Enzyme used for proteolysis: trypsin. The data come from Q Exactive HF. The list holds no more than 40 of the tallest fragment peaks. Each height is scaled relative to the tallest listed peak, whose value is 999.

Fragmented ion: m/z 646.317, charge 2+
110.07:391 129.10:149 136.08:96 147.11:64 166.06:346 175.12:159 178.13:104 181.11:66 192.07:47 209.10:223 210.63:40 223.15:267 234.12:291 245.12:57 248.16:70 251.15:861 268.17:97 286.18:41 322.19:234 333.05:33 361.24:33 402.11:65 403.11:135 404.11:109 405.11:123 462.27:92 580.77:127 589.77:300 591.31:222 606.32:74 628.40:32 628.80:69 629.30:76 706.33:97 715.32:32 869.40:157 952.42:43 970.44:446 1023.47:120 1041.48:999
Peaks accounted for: 175.12 y1 +R, 462.27 y4 +SIS, 591.31 y5 +E, 706.33 y6 +D, 869.40 y7 +Y, 970.44 y8 +T, 1041.48 y9 +A, 589.77 y10 2+ +H, 251.15 b2 +LH, 322.19 b3 +A, 245.12 y2-NH3, 1023.47 y9-H2O, 580.77 y10-H2O 2+, 223.15 a2, 181.11 internal HA-CO, 209.10 internal HA, 110.07 immonium H, 136.08 immonium Y
Rank 1: LHATYDESISR
Match confidence: 0.99
Mods: none | Chemical formula: C55H86N16O20 | Calculated mass: 1290.6204 Da | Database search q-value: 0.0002 | Neutral mass: 1290.619 Da | Stretches of unproven order: S8-S10